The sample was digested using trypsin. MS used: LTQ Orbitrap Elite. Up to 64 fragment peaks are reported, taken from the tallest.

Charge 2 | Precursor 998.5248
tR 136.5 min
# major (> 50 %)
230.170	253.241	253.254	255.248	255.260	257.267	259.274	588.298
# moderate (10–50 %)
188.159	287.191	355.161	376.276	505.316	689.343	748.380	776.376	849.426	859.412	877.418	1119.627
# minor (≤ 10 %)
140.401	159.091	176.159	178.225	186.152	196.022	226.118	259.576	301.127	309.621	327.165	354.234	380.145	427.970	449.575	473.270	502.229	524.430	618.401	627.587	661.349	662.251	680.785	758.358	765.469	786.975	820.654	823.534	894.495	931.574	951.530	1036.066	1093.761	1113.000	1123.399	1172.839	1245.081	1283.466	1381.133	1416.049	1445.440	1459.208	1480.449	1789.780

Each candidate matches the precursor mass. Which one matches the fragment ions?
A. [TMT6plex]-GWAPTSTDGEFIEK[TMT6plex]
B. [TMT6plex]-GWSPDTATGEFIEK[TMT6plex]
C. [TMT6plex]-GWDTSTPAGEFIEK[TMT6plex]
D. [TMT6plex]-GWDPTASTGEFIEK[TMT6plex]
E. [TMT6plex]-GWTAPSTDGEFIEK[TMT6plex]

[TMT6plex]-GWDTSTPAGEFIEK[TMT6plex], option C. Matched b and y ions stand at 7 for A, 7 for B, 12 for C, 8 for D and 7 for E.

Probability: 99%
Labelled peaks:
376.276 y1
505.316 y2
618.401 y3
765.469 y4
951.530 y6
1119.627 y8
287.191 b1
473.270 b2
588.298 b3
689.343 b4
776.376 b5
877.418 b6
758.358 b5-H2O
859.412 b6-H2O
661.349 a4
748.380 a5
849.426 a6
226.118 int(PAG)
327.165 int(TPAG)
355.161 int(PAGE)
502.229 int(PAGEF)
159.091 Imm-W
230.170 tag ion